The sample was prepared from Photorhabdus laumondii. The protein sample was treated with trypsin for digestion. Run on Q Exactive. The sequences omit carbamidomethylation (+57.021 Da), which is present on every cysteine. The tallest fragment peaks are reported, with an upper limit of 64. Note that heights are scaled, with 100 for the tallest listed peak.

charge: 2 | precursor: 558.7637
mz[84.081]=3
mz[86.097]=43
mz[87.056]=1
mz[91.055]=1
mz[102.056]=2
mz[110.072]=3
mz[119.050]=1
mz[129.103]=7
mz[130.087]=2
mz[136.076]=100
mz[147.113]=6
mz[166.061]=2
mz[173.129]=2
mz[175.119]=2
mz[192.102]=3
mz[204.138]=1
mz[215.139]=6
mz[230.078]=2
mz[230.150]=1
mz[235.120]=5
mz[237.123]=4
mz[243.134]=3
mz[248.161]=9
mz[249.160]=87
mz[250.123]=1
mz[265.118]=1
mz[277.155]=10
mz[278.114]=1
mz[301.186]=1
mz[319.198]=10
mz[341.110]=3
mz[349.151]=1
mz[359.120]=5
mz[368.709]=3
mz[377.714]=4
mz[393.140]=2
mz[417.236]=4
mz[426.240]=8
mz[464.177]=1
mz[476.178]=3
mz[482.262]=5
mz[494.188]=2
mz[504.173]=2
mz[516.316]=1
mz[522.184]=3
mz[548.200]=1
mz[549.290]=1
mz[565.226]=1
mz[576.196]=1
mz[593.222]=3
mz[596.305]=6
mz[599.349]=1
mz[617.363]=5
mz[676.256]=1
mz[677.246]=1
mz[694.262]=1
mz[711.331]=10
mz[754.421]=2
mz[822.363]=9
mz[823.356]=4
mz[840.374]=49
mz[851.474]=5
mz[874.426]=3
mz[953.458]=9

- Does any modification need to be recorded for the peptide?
  Nope.

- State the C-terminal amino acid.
  K, lysine.

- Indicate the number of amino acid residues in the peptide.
  It contains 9 residues.

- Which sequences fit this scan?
  YIEDNYATK
Estimated confidence: 0.99
Alternatives: nothing close

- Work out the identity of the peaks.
  147.113 y1
248.161 y2
319.198 y3
482.262 y4
596.305 y5
711.331 y6
840.374 y7
953.458 y8
277.155 b2
129.103 y1-H2O
130.087 y1-NH3
230.150 y2-H2O
301.186 y3-H2O
822.363 y7-H2O
249.160 a2
215.139 int(IE-CO)
230.078 int(DN)
243.134 int(IE)
250.123 int(NY-CO)
278.114 int(NY)
341.110 int(EDN-H2O)
349.151 int(NYA)
359.120 int(EDN)
393.140 int(DNY)
464.177 int(DNYA)
522.184 int(EDNY)
84.081 imm(K-NH3)
86.097 imm(L/I)
87.056 imm(N)
102.056 imm(E)
136.076 imm(Y)
823.356 y7-H2O isotope

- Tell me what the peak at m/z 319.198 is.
  m/z 319.198 corresponds to y3, i.e. the last 3 residues (ATK), charge 1+.